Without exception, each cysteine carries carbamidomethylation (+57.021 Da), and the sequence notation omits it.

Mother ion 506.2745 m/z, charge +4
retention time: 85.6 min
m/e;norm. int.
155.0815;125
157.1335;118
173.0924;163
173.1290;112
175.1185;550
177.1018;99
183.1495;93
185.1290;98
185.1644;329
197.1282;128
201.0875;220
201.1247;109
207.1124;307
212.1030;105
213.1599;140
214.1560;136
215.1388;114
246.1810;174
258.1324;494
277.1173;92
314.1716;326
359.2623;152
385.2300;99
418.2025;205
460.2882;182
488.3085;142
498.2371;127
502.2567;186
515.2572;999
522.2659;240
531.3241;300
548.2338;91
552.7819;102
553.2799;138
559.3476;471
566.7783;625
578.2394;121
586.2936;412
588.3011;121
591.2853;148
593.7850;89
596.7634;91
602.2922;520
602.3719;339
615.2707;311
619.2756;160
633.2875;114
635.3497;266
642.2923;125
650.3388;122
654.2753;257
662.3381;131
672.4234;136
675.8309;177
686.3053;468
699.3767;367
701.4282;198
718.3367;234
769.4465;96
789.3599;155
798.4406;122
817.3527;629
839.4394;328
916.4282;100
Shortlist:
#1 IDQHRPQQEAFLAELVK	very strong
Mass error: -0.3 ppm; Explained intensity: 22%; Protein's organism: Cupriavidus metallidurans; Precursor neutral mass: 2021.069 Da; Cleavage: one end was not made by the enzyme; Residues whose order the peaks leave open: I1-R5, P6-Q8, V16-K17
Marked peaks:
201.1247	a2
246.1810	y2
314.1716	int LAE
359.2623	y3
488.3085	y4
502.2567	b8++
559.3476	y5
566.7783	b9++
593.7850	b10-NH3++
602.2922	b10++
650.3388	b5
672.4234	y6
675.8309	b11++

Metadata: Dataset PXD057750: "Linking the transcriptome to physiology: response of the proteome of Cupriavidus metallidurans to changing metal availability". Organism of origin: Cupriavidus metallidurans CH34. Recorded for this sample: medium: Tris-buffered mineral salt medium with sodium gluconate. Protease used: trypsin. Run on Orbitrap Exploris 480, fragmented with HCD.